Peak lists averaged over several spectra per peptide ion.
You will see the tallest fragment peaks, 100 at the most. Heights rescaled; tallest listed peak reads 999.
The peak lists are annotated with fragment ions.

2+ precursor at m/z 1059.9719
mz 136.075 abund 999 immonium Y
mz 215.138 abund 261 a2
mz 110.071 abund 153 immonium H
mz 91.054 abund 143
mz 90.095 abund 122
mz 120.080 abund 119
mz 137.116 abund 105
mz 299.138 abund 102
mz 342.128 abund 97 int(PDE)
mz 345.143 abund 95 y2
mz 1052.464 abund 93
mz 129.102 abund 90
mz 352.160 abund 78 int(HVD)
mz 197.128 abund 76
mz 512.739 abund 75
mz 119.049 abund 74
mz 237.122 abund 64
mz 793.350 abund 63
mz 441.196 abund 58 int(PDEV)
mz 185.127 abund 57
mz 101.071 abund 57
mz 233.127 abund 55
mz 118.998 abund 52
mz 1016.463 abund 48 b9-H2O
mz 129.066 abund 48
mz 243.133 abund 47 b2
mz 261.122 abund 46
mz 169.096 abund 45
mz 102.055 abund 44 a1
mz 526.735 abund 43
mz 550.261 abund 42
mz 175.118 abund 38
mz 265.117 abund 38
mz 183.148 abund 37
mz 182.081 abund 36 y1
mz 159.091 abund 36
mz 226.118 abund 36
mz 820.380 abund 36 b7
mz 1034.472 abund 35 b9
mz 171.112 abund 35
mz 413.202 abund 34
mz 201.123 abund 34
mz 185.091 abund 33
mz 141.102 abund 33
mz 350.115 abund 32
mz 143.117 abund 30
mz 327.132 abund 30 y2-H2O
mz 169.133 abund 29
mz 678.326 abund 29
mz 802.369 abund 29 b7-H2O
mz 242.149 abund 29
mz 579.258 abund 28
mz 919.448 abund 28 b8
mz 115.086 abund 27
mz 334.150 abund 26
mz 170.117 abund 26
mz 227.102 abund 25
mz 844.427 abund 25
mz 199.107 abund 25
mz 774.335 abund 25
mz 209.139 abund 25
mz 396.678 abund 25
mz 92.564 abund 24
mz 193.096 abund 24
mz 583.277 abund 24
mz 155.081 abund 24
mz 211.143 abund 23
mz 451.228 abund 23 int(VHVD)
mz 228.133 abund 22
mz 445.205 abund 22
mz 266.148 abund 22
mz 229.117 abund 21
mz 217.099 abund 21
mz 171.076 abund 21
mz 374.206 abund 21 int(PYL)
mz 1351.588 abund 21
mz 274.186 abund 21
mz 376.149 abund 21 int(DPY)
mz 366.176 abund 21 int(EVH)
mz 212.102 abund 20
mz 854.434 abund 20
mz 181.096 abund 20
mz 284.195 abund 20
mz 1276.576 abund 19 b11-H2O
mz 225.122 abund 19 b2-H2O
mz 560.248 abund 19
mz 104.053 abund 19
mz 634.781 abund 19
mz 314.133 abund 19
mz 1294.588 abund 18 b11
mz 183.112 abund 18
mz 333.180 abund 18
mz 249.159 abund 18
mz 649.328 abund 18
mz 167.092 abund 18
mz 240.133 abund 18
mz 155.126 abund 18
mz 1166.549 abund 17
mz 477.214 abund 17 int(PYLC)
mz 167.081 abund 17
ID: EIPDEVHVDPYLCTYYY - highly likely
Modified residues: none | Elemental formula: C99H135N19O31S | Share of listed intensity explained: 43% | Bonds covered: 7 of 16 | From protein: Periplasmic oligopeptide-binding protein OppA (oppA, P23843) | Residues: 285-301 | Order not fixed by the main ion series: E1-I2, P3-H7, P10-Y11, L12-Y15

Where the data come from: The sample was taken from Escherichia coli. Precursors were fragmented using HCD.